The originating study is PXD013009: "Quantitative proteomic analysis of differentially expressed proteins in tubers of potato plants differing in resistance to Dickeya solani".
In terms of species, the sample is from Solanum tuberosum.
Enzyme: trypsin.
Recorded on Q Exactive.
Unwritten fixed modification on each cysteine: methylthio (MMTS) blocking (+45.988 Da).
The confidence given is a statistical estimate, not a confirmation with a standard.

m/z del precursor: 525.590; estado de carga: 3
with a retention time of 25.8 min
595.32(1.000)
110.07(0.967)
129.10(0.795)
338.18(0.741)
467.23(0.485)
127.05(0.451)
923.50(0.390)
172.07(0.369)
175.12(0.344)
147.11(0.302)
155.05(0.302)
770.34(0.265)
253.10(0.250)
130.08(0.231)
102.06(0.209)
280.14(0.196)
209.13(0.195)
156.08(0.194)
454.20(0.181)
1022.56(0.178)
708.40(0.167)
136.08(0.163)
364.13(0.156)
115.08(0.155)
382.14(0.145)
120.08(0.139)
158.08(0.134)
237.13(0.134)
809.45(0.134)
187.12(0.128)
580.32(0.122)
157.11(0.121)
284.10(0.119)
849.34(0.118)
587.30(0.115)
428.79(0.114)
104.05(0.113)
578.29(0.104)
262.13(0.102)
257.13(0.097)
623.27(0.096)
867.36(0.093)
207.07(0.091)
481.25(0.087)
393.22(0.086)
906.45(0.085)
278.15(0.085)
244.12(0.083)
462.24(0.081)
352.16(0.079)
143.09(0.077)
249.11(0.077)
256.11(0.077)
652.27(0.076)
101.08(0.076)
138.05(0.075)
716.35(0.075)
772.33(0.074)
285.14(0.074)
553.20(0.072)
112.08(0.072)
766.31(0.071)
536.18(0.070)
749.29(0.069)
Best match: GNEDHVNTIKEYR
Confidence: secure, 99%
Monoisotopic mass: 1573.7485 Da
Explained intensity: 50%
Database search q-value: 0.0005
Stretches of unproven order: G1-N2, E3-D4
Assignments: 102.06 [immonium E]; 110.07 [immonium H]; 136.08 [immonium Y]; 157.11 [y1-H2O]; 172.07 [b2]; 175.12 [y1]; 253.10 [internal DH]; 338.18 [y2]; 352.16 [internal DHV]; 467.23 [y3]; 553.20 [b5]; 578.29 [y4-NH3]; 580.32 [y9(2+)]; 595.32 [y4]; 652.27 [b6]; 708.40 [y5]; 749.29 [b7-NH3]; 766.31 [b7]; 809.45 [y6]; 849.34 [b8-H2O]; 867.36 [b8]; 923.50 [y7]; 1022.56 [y8]